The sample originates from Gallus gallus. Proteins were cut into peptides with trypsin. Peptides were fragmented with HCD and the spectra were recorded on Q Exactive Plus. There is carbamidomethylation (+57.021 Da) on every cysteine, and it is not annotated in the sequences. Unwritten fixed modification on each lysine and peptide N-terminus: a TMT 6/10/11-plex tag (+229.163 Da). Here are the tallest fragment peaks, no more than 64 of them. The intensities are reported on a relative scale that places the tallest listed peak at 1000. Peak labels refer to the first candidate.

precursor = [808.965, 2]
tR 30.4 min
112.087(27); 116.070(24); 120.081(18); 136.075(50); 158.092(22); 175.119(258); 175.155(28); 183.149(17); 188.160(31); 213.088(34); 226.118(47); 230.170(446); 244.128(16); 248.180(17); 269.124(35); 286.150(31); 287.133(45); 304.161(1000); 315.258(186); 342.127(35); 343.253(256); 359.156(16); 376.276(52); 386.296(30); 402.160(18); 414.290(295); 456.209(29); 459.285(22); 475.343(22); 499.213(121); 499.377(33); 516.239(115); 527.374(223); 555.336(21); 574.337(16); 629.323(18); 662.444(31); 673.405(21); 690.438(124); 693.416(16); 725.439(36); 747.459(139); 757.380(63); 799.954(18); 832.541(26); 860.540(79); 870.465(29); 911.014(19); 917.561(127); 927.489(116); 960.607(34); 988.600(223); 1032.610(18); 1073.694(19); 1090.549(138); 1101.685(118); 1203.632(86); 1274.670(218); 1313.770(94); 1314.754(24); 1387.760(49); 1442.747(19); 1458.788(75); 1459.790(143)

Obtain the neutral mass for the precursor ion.
Taking the proton mass 1.00728 off the m/z and then multiplying by 2 gives 1615.915 Da.

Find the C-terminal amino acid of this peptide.
That is arginine (R).

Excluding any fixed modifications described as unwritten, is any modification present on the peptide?
No, nothing to report.

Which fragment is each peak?
- 304.161: y2
- 230.170: tag ion
- 414.290: b2
- 175.119: y1
- 343.253: b1
- 988.600: b8
- 527.374: b3
- 1274.670: y12
- 315.258: a1
- 747.459: b5
- 1090.549: y10
- 917.561: b7
- 690.438: b4
- 499.213: y4-NH3
- 1101.685: b9
- 927.489: y9
- 516.239: y4
- 1313.770: b11
- 1203.632: y11
- 860.540: b6
- 757.380: y7
- 136.075: imm. Y
- 287.133: y2-NH3
- 342.127: internal PDE
- 960.607: a8
- 213.088: internal PD
- 499.377: a3
- 662.444: a4
- 286.150: y2-H2O
- 386.296: a2
- 870.465: y8
- 112.087: imm. R-NH3
- 832.541: a6
- 158.092: y1-NH3
- 1073.694: a9
- 799.954: p-H2O^2
- 402.160: y3-NH3
- 629.323: y5

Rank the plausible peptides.
IALYGLGAIPDER
Conf.: 99%
Other possibilities: none in contention